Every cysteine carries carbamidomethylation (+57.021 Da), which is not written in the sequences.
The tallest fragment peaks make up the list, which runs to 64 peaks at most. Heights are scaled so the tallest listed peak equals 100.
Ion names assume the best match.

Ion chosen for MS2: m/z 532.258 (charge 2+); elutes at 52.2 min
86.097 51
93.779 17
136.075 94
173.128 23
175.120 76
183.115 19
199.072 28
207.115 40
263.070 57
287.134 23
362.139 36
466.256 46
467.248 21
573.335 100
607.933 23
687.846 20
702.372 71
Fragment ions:
  86.10 Imm-L/I
  175.12 y1
  199.07 b2-CH4SO
  263.07 b2
  287.13 y2-NH3
  362.14 b3
  573.34 y5
  702.37 y6
Match: M(+15.99)DVEGLVER (99%)
PTMs: oxidation on M1; Elemental formula: C43H74N12O17S; Monoisotopic mass: 1062.5016 Da; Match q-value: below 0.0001; Organism: Streptococcus pneumoniae; Precursor neutral mass: 1062.501 Da; Residues the ladder does not order: M1-D2, G5-E8

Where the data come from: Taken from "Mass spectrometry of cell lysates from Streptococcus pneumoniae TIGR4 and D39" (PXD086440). Species in the dataset: Streptococcus pneumoniae TIGR4 and Streptococcus pneumoniae D39. The sample: strain: TIGR4; genotype: wild type; material: cell lysate; extract: size-exclusion fractions 4-5, >10 kDa, SDS-PAGE band. Digest: trypsin. The mass spectrometer was Q Exactive HF.